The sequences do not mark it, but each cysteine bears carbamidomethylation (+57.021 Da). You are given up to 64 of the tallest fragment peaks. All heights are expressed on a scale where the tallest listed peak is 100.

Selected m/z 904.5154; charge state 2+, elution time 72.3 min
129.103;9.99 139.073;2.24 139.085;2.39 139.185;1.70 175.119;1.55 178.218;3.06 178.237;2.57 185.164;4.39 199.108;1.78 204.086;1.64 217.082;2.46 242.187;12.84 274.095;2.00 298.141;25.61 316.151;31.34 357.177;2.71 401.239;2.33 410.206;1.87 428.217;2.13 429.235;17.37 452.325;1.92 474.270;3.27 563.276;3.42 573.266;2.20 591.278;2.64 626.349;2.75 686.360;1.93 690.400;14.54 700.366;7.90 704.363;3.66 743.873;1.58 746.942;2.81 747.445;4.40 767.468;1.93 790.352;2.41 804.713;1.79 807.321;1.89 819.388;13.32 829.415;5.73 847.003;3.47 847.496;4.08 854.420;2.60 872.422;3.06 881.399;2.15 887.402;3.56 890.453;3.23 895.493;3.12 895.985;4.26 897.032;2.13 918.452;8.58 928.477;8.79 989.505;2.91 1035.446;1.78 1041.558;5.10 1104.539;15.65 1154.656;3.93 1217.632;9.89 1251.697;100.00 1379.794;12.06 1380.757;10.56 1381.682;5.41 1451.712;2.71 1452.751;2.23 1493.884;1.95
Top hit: DTVIKPLLVEPEGIER
How sure: 99%
Mods: none
Chemical formula: C81H138N20O26
Monoisotopic mass: 1807.0091 Da
Precursor mass error: +3.9 ppm
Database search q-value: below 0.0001
Order taken from the database: P11-E12, G13-E15
Matched peaks: y1 (175.119), y4 (474.270), y6 (700.366), y7 (829.415), y8 (928.477), y9 (1041.558), y10 (1154.656), y11 (1251.697), y11²⁺ (626.349), y12 (1379.794), y12²⁺ (690.400), y13²⁺ (746.942), y15²⁺ (847.003), b2 (217.082), b3 (316.151), b4 (429.235), b7 (767.468), b3-H2O (298.141), a4 (401.239), internal IK (242.187), internal IKPL (452.325), y13²⁺ M+1 (747.445)

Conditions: Proteins were proteolysed with trypsin. Setup: Orbitrap Fusion Lumos, HCD.